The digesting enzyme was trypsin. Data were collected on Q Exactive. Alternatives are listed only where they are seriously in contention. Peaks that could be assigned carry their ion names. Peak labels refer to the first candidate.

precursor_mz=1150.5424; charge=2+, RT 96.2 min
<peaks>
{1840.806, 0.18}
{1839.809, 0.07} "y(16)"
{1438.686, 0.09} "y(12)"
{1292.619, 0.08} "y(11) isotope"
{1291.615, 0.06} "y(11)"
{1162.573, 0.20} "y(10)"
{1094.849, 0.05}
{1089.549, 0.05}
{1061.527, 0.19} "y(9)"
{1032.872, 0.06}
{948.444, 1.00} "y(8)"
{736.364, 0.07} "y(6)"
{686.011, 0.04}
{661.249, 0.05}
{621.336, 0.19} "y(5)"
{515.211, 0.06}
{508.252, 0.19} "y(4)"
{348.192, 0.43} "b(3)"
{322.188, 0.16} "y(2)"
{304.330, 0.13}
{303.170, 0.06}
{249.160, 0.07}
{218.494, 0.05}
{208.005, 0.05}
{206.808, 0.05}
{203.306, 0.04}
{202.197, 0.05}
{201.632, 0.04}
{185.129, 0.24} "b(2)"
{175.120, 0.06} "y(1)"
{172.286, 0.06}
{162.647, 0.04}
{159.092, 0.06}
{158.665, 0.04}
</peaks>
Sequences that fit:
* ALYLGDNDFETLPDDIGEFR	very strong
Modified residues: none; Monoisotopic mass: 2299.0645 Da; Error: +2.5 ppm; Intensity explained: 71%; Bonds covered: 13 of 19; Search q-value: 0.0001; Neutral mass: 2299.070 Da; Order not shown by the fragments: A1-L2, G5-D8, P13-D14, G17-E18